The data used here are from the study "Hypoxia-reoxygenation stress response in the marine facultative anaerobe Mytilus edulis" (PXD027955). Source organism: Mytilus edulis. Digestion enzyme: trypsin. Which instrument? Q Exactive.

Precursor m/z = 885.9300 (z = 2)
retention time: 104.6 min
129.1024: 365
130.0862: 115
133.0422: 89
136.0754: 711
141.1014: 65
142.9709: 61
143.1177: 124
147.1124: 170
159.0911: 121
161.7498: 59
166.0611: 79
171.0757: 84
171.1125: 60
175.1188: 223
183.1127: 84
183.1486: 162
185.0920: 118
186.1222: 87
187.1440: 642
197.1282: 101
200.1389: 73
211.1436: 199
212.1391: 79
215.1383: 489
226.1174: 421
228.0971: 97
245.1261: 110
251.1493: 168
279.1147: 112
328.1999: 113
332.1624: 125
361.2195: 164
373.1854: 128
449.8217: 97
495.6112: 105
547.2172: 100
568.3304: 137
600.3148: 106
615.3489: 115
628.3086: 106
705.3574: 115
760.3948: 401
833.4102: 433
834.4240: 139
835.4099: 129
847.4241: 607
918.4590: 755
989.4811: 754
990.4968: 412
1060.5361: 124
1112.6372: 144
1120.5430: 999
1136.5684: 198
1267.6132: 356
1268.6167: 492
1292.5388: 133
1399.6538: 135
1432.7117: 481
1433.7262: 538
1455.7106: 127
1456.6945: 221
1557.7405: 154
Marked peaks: 175.12 [y1] | 361.22 [y3] | 760.39 [y7] | 847.42 [y8] | 918.46 [y9] | 1120.54 [y11] | 1267.61 [y12] | 1455.71 [y14] | 835.41 [y16²⁺] | 215.14 [b2] | 245.13 [y2-NH3] | 197.13 [b2-H2O] | 187.14 [a2] | 1268.62 [y12 isotope]
Leading candidate: TITSTFMAASGLNDVSR, probable
Elemental formula: C74H123N21O27S
Explained intensity: 39%
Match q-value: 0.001
From protein: Adenylate cyclase type 9 (MEDL_18127, A0A8S3RER8)
Position in protein: 990-1006
Precursor neutral mass: 1769.845 Da
Order taken from the database: S4-T5, M7-A8, G11-D14, V15-S16